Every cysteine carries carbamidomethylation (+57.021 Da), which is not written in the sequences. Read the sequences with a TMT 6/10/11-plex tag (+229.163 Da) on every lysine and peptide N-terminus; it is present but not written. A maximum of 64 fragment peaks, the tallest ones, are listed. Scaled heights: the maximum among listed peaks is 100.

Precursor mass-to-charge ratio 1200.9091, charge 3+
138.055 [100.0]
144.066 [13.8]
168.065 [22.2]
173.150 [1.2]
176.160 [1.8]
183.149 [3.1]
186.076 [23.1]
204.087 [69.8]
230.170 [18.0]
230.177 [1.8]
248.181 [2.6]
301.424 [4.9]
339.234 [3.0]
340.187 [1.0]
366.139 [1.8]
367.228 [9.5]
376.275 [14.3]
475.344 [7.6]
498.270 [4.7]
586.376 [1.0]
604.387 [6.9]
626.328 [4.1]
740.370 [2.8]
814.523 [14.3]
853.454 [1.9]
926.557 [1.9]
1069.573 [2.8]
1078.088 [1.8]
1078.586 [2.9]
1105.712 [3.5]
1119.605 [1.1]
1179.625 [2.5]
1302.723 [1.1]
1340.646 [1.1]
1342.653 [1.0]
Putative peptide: unassigned
Neutral mass: 3599.705 Da

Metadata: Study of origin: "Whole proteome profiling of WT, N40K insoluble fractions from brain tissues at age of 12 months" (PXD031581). Taxon: Mus musculus. Insoluble proteome of hippocampus from 12-month-old wild-type and N40K transgenic mice (splicing-related Alzheimer's disease model) was profiled to find protein changes in insoluble fractions. Samples were TMT-multiplexed and fractionated by basic pH reverse-phase chromatography before LC-MS/MS. Conditions of this sample: run type: fraction series; material: hippocampus; time: 12 months of age; extract: RIPA-insoluble fraction (8 M urea, 2% SDS); tmt mix: wild type and N40K transgenic; fraction: 30. The proteins underwent trypsin digestion. Acquisition: HCD on Q Exactive HF.